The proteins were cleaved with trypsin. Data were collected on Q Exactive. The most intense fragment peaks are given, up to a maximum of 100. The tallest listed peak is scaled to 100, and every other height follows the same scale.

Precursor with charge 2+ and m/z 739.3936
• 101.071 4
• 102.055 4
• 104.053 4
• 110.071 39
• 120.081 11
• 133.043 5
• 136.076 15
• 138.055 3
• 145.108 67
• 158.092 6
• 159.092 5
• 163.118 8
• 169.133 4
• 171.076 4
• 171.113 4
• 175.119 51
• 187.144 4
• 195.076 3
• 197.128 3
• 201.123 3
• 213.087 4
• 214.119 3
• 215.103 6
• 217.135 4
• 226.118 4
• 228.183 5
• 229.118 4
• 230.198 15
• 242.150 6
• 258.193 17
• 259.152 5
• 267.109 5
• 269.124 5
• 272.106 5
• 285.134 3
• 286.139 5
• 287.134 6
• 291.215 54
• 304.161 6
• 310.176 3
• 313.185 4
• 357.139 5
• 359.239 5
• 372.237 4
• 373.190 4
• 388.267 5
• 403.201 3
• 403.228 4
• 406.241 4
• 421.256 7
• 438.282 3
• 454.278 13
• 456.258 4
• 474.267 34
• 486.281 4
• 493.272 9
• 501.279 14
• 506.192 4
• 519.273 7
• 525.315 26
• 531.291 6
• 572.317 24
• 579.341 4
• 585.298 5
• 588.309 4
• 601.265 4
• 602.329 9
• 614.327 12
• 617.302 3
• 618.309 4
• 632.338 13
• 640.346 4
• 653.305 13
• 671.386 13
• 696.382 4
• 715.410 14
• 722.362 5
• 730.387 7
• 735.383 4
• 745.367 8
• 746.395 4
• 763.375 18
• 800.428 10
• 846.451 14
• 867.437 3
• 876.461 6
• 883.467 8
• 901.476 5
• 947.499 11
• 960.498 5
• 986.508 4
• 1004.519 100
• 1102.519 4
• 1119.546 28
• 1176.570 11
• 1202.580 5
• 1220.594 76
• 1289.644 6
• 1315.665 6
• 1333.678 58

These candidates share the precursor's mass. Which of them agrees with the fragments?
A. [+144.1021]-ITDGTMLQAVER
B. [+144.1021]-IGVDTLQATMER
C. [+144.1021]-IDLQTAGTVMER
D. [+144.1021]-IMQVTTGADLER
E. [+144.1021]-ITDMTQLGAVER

[+144.1021]-ITDGTMLQAVER, choice A.

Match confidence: 99%
Peak labels: {"imm. Q": 101.071, "imm. E": 102.055, "imm. M": 104.053, "tag ion": 145.108, "y1-NH3+": 158.092, "internal AV": 171.113, "y1+": 175.119, "internal VE-CO": 201.123, "internal VE": 229.118, "a1+": 230.198, "internal LQ": 242.150, "b1+": 258.193, "y2-NH3+": 287.134, "y2+": 304.161, "internal LQA": 313.185, "b2+": 359.239, "internal MLQ": 373.190, "internal GTML": 403.201, "y3+": 403.228, "b3-H2O+": 456.258, "b3+": 474.267, "b4+": 531.291, "y5-NH3+": 585.298, "y5+": 602.329, "b5-H2O+": 614.327, "b5+": 632.338, "y6+": 715.410, "precursor-H2O++": 730.387, "a6+": 735.383, "b6-H2O+": 745.367, "b6+": 763.375, "y7+": 846.451, "b7+": 876.461, "y8+": 947.499, "b8-H2O+": 986.508, "b8+": 1004.519, "y10-NH3+": 1102.519, "y10+": 1119.546, "y11-H2O+": 1202.580, "y11+": 1220.594}